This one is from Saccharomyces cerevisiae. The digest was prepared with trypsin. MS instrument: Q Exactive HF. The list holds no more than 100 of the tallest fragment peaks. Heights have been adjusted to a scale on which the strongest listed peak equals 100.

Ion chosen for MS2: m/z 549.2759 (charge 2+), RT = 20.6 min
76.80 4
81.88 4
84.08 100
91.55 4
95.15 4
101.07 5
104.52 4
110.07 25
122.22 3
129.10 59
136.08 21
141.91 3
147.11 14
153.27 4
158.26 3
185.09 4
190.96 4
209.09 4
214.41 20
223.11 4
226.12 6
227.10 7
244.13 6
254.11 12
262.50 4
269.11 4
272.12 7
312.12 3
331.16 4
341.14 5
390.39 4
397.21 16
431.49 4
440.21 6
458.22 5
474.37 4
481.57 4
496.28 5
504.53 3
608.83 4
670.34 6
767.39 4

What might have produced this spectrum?
KDSPSSVSYK (secure)

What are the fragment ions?
84.08: Imm-K-17 | 129.10: y(1)-18 | 136.08: Imm-Y | 147.11: y(1) | 226.12: b(2)-18 | 227.10: b(2)-17 | 244.13: b(2) | 254.11: internal SPS-18 | 272.12: internal SPS | 331.16: b(3) | 397.21: y(3) | 458.22: internal PSSVS | 496.28: y(4) | 670.34: y(6) | 767.39: y(7)